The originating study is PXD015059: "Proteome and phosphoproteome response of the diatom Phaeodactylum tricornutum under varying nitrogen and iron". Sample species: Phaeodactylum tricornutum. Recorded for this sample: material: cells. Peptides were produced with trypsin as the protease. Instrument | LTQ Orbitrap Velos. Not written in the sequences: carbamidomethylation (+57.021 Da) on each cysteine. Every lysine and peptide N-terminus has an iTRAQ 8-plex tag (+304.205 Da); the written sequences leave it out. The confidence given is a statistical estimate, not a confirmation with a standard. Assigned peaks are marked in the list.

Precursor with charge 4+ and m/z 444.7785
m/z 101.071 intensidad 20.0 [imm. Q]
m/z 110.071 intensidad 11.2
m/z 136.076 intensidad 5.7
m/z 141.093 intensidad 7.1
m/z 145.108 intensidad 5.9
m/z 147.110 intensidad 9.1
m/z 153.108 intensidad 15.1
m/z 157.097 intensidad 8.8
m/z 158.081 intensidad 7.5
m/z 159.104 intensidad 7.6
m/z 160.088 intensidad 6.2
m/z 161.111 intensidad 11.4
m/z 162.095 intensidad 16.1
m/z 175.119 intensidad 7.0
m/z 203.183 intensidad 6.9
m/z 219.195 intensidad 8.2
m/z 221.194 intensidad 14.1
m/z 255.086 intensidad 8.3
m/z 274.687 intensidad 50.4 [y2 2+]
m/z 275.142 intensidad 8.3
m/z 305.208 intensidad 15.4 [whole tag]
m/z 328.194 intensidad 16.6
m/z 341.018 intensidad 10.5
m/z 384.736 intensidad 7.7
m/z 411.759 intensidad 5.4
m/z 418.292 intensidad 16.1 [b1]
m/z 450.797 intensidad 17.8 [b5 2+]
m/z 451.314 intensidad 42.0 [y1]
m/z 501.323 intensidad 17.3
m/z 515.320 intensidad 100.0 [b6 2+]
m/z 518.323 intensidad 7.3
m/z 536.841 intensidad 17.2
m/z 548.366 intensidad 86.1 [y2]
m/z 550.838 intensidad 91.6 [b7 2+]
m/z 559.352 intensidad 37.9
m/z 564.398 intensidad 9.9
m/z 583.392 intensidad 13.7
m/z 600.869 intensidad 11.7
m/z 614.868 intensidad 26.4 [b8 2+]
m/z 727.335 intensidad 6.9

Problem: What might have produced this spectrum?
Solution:
#1 IIRVNEAQPK | 99%

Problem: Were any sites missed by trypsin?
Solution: It contains 1, located after R3.